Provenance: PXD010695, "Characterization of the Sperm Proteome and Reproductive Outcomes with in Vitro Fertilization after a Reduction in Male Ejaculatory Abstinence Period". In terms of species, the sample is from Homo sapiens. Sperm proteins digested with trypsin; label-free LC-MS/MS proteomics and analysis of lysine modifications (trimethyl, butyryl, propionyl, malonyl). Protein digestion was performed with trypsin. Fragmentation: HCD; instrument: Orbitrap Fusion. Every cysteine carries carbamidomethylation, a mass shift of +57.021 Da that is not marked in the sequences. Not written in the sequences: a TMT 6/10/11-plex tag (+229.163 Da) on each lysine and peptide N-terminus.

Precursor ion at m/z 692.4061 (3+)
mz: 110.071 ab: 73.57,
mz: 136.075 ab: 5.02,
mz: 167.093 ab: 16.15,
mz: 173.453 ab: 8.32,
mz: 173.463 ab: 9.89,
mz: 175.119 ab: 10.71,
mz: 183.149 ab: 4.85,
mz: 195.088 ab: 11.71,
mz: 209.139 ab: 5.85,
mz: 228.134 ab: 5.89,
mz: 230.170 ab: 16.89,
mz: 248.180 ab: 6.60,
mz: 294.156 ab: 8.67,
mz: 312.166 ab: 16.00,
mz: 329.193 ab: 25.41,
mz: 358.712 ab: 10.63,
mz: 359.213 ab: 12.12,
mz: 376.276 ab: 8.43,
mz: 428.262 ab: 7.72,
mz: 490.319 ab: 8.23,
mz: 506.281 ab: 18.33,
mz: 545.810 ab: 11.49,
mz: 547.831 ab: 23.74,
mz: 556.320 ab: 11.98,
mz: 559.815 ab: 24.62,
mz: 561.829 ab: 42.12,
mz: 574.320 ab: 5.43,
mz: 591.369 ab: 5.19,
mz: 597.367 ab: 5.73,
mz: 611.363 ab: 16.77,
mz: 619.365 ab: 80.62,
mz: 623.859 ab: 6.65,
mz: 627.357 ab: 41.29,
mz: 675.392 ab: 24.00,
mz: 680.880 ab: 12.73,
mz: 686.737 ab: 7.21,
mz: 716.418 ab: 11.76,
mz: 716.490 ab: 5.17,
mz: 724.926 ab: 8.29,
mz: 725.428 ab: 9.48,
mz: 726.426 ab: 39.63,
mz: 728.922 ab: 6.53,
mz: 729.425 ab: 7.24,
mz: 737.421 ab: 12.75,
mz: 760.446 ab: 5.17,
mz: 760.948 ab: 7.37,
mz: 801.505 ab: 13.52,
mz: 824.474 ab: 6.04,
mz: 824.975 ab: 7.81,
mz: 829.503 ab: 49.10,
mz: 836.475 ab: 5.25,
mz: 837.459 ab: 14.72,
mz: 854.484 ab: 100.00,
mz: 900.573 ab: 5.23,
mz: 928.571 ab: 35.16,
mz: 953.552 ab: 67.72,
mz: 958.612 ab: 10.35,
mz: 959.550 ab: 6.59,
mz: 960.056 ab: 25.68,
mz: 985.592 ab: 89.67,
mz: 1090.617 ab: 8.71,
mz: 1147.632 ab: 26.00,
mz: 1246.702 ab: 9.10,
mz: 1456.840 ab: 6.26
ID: EFLPIVGHVQVAQVPGR 99%
Mass error: +3.6 ppm
Explained intensity: 83%
Backbone bonds with an ion: 15 of 16
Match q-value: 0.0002
Taxon: Homo sapiens
Precursor neutral mass: 2074.196 Da
Ion assignments: 854.484 -> y8, 985.592 -> b7, 619.365 -> b3, 110.071 -> Imm-H, 953.552 -> y9, 829.503 -> b5, 561.829 -> b8++, 627.357 -> y6, 726.426 -> y7, 928.571 -> b6, 1147.632 -> y11, 329.193 -> y3, 675.392 -> b10++, 506.281 -> b2, 230.170 -> intact tag, 611.363 -> b9++, 167.093 -> int(GH-CO), 312.166 -> y3-NH3, 837.459 -> y8-NH3, 801.505 -> a5, 359.213 -> b1, 556.320 -> y5, 716.418 -> b4, 195.088 -> int(GH), 545.810 -> y10++, 175.119 -> y1, 725.428 -> b11++ M+1, 1246.702 -> y12, 1090.617 -> y10, 294.156 -> int(VGH), 724.926 -> b11++, 824.975 -> b13++ M+1, 428.262 -> y4, 760.948 -> b12++ M+1, 729.425 -> y14++ M+1, 623.859 -> y12++, 728.922 -> y14++, 1456.840 -> y14, 824.474 -> b13++, 228.134 -> int(VQ), 574.320 -> y11++, 900.573 -> a6, 591.369 -> a3, 760.446 -> b12++